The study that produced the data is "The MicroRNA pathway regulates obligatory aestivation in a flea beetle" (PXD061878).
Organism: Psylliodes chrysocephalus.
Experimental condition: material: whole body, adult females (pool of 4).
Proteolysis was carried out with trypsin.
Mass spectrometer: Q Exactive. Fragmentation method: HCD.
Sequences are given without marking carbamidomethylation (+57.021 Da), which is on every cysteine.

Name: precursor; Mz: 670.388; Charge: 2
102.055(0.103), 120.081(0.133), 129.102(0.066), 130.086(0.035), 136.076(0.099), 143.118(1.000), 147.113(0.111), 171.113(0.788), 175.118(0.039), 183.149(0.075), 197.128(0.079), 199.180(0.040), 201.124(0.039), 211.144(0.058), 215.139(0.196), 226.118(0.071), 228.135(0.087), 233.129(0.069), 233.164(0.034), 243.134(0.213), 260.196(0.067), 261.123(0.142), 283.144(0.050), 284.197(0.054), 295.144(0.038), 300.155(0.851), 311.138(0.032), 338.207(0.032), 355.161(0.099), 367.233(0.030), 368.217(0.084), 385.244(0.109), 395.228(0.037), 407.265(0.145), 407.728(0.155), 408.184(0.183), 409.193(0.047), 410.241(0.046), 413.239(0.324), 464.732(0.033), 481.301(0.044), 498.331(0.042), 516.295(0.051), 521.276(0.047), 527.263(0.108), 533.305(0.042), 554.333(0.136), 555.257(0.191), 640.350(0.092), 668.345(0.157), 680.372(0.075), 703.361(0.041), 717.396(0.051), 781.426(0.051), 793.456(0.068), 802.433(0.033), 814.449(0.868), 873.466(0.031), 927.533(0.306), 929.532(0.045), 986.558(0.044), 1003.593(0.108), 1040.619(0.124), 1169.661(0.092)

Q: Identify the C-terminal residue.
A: That is lysine (K).

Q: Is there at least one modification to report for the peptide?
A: The answer is no.

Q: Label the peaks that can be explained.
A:
ion	m/z
y(1) +K	147.113
y(2) +L	260.196
y(3) +F	407.265
y(4) +F	554.333
y(5) +Y	717.396
y(6) +P	814.449
y(6)++	407.728
y(7) +L	927.533
y(8) +I	1040.619
y(9) +E	1169.661
b(2) +GI	171.113
b(3) +E	300.155
b(4) +I	413.239
y(1)-H2O	129.102
y(1)-NH3	130.086
b(4)-H2O	395.228
a(2)	143.118
a(4)	385.244
int LP-CO	183.149
int LP	211.144
int IE-CO	215.139
int PY-CO	233.129
int IE	243.134
int PY	261.123
int YF-CO	283.144
int FF	295.144
int YF	311.138
int LPYF	521.276
int PYFF	555.257
int PYFFL	668.345
imm. E	102.055
imm. F	120.081
imm. Y	136.076

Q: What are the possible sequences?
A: GIEILPYFFLK
Est. probability: 0.99
Close rivals: nothing close

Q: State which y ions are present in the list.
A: y1, y2, y3, y4, y5, y6, y7, y8 and y9.

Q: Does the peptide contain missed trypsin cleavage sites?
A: Zero.

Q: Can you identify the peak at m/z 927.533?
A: m/z 927.533 is y(7): the last 7 residues (LPYFFLK), charge 1+.